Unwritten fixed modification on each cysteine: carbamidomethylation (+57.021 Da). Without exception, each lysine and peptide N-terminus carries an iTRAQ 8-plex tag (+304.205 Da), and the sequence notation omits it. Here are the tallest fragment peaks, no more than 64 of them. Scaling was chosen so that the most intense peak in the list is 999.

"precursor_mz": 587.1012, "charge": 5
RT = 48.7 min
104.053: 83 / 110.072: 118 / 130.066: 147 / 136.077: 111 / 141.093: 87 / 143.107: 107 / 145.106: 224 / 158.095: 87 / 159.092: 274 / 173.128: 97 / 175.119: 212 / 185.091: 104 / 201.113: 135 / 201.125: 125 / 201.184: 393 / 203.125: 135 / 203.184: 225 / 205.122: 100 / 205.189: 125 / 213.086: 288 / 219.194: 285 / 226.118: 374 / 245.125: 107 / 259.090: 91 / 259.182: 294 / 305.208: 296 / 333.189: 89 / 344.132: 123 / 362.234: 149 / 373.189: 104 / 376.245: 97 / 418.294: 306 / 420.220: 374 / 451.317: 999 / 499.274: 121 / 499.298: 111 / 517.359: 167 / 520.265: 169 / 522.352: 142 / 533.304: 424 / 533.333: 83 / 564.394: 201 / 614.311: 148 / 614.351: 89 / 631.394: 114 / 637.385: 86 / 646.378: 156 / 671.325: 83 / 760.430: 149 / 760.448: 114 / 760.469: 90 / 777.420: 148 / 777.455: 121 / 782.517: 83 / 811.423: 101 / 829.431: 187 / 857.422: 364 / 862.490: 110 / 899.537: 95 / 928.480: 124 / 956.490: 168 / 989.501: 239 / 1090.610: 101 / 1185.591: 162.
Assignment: GHNGWVTQIATTPQFPDMILSASR
How sure: 90%
PTMs: only the fixed ones; Molecular formula: C123[13C]7H203N36[15N]O38S; Monoisotopic mass: 2930.5016 Da; Precursor error: -10.9 ppm; Bonds covered: 9 of 23; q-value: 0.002; Protein match: Small ribosomal subunit protein RACK1 (RACK1, A0ABI7Z9T3); Location: 120-143; Protein's organism: Felis catus; Measured neutral mass: 2930.470 Da; Order not shown by the fragments: N3-F15, P16-D17, A22-S23
Fragment assignments:
m/z 104.053: imm M
m/z 110.072: imm H
m/z 158.095: y(1)-NH3
m/z 159.092: imm W
m/z 175.119: y(1)
m/z 245.125: y(2)-NH3
m/z 333.189: y(3)
m/z 362.234: b(1)
m/z 373.189: int(PQF)
m/z 420.220: y(4)
m/z 499.298: b(2)
m/z 520.265: b(7)-NH3++
m/z 533.304: y(5)
m/z 646.378: y(6)
m/z 777.420: y(7)
m/z 857.422: y(23)+++
m/z 989.501: y(9)

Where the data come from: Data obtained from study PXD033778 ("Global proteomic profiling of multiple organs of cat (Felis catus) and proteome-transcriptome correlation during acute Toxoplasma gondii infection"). Organism: Felis catus. Sample details: time: 7 days post-infection. The proteins were cleaved with trypsin. Acquisition instrument: TripleTOF 5600.